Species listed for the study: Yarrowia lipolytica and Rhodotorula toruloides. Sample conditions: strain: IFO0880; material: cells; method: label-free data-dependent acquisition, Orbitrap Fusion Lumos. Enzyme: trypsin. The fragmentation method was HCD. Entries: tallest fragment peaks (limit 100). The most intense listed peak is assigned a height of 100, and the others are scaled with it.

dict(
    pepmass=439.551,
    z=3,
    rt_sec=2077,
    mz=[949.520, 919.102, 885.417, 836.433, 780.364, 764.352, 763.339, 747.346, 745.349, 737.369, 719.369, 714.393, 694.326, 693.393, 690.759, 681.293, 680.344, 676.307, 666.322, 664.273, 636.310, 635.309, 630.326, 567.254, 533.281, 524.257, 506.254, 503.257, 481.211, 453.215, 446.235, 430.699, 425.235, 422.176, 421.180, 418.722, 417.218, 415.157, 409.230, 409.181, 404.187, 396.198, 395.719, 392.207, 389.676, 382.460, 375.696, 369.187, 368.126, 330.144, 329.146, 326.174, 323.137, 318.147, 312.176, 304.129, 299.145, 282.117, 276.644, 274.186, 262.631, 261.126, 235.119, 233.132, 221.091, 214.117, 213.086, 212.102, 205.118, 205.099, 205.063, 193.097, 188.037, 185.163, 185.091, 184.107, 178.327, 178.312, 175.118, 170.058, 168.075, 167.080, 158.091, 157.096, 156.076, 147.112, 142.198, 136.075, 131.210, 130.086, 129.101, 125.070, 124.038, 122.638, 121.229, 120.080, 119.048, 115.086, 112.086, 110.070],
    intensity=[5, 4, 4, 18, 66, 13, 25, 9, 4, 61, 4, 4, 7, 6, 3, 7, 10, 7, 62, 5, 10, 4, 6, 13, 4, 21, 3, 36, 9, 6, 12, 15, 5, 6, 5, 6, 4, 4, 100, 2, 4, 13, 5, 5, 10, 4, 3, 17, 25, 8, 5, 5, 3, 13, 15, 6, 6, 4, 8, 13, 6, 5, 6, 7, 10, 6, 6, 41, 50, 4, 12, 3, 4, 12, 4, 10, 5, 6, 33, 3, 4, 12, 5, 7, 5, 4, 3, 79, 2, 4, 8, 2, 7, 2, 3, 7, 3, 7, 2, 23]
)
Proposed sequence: YGM(ox)LVGGVDPHR
Estimated probability: 99%
PTMs: oxidation on M3; Share of listed intensity explained: 57%; Bond coverage: 10 of 11; Precursor neutral mass: 1315.631 Da
Annotated peaks: y3 409.23, immonium Y 136.08, a7 666.32, y7 737.37, y3^2+ 205.12, y1 175.12, b3 368.13, immonium H 110.07, y4 524.26, y8 836.43, y7^2+ 369.19, y2 312.18, internal-GM(ox)L 318.15, internal-GM(ox) 205.06, y6 680.34, b2 221.09, b4 481.21, internal-VG-CO 129.10, internal-VG 157.10, internal-M(ox)L-CO 233.13, b7-H2O 676.31, b7 694.33, y4^2+ 262.63, y8^2+ 418.72, b7-CH4SO 630.33, internal-DP 213.09, a4 453.22, internal-PH 235.12, b3-CH4SO 304.13, internal-VGG 214.12, y1-NH3 158.09, internal-GGVD 329.15, y9 949.52, internal-M(ox)L 261.13, y3-NH3 392.21, internal-DP-CO 185.09, internal-GM(ox)LV 417.22, a2 193.10, immonium R-NH3 112.09